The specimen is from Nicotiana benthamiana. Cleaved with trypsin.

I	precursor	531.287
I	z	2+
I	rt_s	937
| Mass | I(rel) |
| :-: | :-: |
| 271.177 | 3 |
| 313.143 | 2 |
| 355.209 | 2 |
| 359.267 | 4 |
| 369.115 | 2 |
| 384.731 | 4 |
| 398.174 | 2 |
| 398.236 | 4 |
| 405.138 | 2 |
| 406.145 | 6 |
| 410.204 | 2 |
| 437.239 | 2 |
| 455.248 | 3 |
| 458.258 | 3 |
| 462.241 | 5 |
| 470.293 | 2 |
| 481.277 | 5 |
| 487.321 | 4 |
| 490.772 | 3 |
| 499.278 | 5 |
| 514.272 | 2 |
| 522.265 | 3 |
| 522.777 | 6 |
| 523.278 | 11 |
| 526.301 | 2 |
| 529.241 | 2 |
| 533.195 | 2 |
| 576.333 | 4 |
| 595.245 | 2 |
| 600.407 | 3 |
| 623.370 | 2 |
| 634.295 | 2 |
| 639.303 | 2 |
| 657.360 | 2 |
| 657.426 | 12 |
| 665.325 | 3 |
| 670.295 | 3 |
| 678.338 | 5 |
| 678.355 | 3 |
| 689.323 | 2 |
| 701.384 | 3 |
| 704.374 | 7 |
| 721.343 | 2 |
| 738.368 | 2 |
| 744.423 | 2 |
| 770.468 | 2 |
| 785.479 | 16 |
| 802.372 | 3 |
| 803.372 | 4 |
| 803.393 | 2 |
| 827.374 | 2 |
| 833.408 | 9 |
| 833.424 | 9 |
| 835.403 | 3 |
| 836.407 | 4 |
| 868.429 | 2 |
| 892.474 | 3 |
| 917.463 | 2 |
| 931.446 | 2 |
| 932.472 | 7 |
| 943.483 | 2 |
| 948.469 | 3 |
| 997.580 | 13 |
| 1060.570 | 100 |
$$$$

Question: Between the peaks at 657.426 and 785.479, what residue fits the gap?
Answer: gap=128.053; residue=glutamine (Q); residue mass=128.059

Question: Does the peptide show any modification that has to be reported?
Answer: Yes. The peptide carries the following: oxidation on M1.

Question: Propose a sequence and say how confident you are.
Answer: M(ox)EQGLQVIK
ID confidence: 0.99
Also possible: none found

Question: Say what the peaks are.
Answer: 359.267 -> y3, 384.731 -> y7-NH3 2+, 405.138 -> b3, 470.293 -> y4-NH3, 487.321 -> y4, 522.777 -> precursor-NH3 2+, 600.407 -> y5, 639.303 -> b6-CH4SO, 657.426 -> y6, 785.479 -> y7, 802.372 -> b7

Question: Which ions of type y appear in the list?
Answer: y3, y4, y5, y6 and y7.

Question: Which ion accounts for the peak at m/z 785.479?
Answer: The ion at m/z 785.479 is y7, corresponding to the last 7 residues (QGLQVIK), charge 1+.

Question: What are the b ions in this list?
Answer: b3 and b7.

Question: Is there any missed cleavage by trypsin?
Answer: It has none.